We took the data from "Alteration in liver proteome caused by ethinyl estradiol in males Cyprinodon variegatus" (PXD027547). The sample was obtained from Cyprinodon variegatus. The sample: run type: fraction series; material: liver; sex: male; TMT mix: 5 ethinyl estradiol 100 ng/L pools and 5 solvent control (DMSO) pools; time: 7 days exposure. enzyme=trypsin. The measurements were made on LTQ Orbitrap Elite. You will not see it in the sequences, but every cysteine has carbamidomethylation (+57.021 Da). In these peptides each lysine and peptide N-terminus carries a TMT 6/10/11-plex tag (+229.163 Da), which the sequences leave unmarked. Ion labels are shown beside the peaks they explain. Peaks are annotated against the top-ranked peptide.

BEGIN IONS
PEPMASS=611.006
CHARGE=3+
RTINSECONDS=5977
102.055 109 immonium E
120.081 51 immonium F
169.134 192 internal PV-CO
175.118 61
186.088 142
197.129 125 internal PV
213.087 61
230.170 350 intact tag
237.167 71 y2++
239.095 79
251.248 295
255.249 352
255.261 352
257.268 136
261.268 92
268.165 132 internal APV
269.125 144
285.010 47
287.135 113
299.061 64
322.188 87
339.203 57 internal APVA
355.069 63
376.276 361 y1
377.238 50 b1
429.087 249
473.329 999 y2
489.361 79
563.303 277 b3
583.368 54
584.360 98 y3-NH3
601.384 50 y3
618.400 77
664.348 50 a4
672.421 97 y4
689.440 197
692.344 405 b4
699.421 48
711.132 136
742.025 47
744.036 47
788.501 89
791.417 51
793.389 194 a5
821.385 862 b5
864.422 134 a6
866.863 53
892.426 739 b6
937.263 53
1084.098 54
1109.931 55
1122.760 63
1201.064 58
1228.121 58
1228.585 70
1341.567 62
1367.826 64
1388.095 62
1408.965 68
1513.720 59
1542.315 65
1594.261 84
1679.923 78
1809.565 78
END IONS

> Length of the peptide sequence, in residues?
13 residues in total.

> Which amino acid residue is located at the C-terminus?
Lysine [K].

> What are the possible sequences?
FADEEAPVAAQPK (0.99)

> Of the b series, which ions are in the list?
b1, b3, b4, b5 and b6.

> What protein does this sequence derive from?
Dolichyl-diphosphooligosaccharide--protein glycosyltransferase subunit 2 (A0A3Q2C847), residues 507 to 519; number of other genes with the same peptide: 1.

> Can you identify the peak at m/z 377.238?
For m/z 377.238, the assignment is b1: the first residue (F), charge 1+.

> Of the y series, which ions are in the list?
y1, y2, y3 and y4.